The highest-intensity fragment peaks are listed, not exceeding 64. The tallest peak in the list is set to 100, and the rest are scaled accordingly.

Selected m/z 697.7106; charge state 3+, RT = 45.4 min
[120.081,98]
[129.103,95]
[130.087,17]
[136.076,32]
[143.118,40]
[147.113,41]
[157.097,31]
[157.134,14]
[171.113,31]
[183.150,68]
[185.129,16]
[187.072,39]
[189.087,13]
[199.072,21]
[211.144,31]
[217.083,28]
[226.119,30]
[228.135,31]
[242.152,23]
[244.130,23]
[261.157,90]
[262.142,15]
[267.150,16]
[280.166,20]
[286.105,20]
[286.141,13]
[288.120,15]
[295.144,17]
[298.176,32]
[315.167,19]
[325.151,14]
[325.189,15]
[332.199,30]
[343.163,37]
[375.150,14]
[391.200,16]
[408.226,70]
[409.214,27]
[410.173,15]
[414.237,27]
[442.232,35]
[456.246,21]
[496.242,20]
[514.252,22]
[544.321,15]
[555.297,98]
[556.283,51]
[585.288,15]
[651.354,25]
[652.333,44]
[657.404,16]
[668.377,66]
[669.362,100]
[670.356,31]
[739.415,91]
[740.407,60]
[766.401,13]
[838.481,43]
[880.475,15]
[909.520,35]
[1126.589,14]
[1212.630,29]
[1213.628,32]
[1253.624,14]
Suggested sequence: VGQ[+0.9840]GVINPLSSEAVALFFNK
Probability correct: 0.98
Other possibilities: none found
Modifications: deamidation on Q3
Elemental formula: C96H151N23O29
Calculated mass: 2090.1048 Da
Matched intensity: 81%
Cleavages seen: 14 of 19
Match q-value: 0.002
Order taken from the database: V1-G2, I6-N7, P8-L9, S10-E12
Ion assignments:
* 147.113 = y1
* 261.157 = y2
* 408.226 = y3
* 555.297 = y4
* 668.377 = y5
* 739.415 = y6
* 838.481 = y7
* 909.520 = y8
* 1212.630 = y11
* 157.097 = b2
* 286.141 = b3
* 343.163 = b4
* 442.232 = b5
* 669.362 = b7
* 130.087 = y1-17
* 244.130 = y2-17
* 391.200 = y3-17
* 325.151 = b4-18
* 651.354 = b7-18
* 652.333 = b7-17
* 129.103 = a2
* 315.167 = a4
* 414.237 = a5
* 143.118 = int AV-28
* 157.134 = int AL-28
* 171.113 = int AV
* 183.150 = int PL-28
* 185.129 = int AL
* 187.072 = int GQ[+0.9840]
* 189.087 = int SE-28
* 199.072 = int SE-18
* 211.144 = int PL
* 217.083 = int SE
* 228.135 = int IN
* 242.152 = int AVA
* 267.150 = int FF-28
* 280.166 = int PLS-18
* 288.120 = int SEA
* 295.144 = int FF
* 298.176 = int PLS
* 325.189 = int INP
* 332.199 = int ALF
* 375.150 = int SSEA
* 514.252 = int PLSSE
* 585.288 = int PLSSEA
* 120.081 = Imm-F
* 1213.628 = y11 iso1

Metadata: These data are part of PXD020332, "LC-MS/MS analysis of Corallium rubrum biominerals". The material is from Corallium rubrum. The study characterises the proteins of the organic matrix of the two calcite biominerals of the Mediterranean red coral, the axial skeleton and the sclerites, to understand octocoral biomineralization and its evolution. Pooled axial skeleton and sclerite material was decalcified and split into acid-soluble and acid-insoluble organic matrix fractions, each analysed once by LC-MS/MS. Conditions of this sample: material: axial skeleton; extract: soluble organic matrix (acetic acid soluble); setting: aquarium-cultured colonies, 18 °C seawater. The proteins were cleaved with trypsin. Which instrument? Q Exactive HF.